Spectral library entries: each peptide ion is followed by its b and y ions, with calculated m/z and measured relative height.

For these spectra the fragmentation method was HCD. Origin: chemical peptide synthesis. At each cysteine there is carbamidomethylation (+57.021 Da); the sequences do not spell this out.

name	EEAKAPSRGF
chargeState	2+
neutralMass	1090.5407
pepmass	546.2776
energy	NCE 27
       m/z      Abund        Ion
================================
   259.092         12       b(2)
   330.130          6       b(3)
   381.716         12     y(7)²⁺
   417.235         47     y(8)²⁺
   458.225          6       b(4)
   481.756         12     y(9)²⁺
   529.262         18       b(5)
   563.294        100       y(5)
   634.331         82       y(6)
   762.426         18       y(7)
   833.463         18       y(8)

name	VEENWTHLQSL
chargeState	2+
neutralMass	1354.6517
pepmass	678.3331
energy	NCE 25
       m/z      Abund        Ion
================================
   132.102         13       y(1)
   219.134         87       y(2)
   229.118        100       b(2)
   347.193          9       y(3)
   358.161         19       b(3)
   460.277          5       y(4)
   472.204          9       b(4)
   505.241          4     b(8)²⁺
   564.278         10     y(9)²⁺
   569.270         36     b(9)²⁺
   597.336         16       y(5)
   612.786         30    b(10)²⁺
   628.799          8    y(10)²⁺
   658.283         11       b(5)
   698.383         41       y(6)
   759.331          3       b(6)
   884.462         24       y(7)
   896.390          8       b(7)
   998.505         35       y(8)
  1009.474         18       b(8)
  1127.548         74       y(9)
  1137.532         55       b(9)
  1224.564          5      b(10)
  1256.591         14      y(10)

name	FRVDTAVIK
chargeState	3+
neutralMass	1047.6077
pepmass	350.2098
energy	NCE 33
       m/z      Abund        Ion
================================
   147.113        100       y(1)
   180.136          3     y(3)²⁺
   259.640          5     b(4)²⁺
   260.197         66       y(2)
   304.177         33       b(2)
   359.265         21       y(3)
   403.245          8       b(3)
   430.302         16       y(4)
   518.272         81       b(4)
   531.350          5       y(5)
   619.320         27       b(5)
   690.357         11       b(6)
   789.425          7       b(7)